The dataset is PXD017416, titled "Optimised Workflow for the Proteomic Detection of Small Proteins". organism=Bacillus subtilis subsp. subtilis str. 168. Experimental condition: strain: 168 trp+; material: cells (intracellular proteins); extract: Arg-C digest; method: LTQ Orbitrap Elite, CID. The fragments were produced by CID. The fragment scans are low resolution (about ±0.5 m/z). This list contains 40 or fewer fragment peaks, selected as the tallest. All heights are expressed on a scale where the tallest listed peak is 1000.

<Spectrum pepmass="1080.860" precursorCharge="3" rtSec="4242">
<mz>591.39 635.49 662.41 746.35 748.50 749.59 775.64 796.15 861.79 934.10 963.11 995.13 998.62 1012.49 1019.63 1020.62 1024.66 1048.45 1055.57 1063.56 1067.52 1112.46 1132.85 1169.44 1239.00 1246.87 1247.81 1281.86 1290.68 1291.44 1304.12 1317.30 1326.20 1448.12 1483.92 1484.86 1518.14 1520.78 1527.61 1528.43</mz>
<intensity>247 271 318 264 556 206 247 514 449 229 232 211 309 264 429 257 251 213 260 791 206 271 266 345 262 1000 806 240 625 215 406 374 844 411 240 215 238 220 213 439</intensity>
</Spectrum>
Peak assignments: 591.39 [y5], 662.41 [y6], 775.64 [y7], 1019.63 [y9], 1132.85 [y10], 1246.87 [y11], 934.10 [y17^2+], 635.49 [b6], 748.50 [b7], 1169.44 [b21^2+], 1448.12 [b26^2+], 749.59 [b7 isotope], 1020.62 [y9 isotope], 1247.81 [y11 isotope]
ID: HADVLVLPELWTTGYDLANLDELADEDGR [good, 90%]
Chemical formula: C143H218N36O50; Theoretical neutral mass: 3239.5623 Da; Matched intensity: 39%; Cleavages seen: 11 of 28; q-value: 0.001; Protein: 2-oxoglutaramate amidase (mtnU, O31664); Taxon: Bacillus subtilis; Observed mass: 3239.558 Da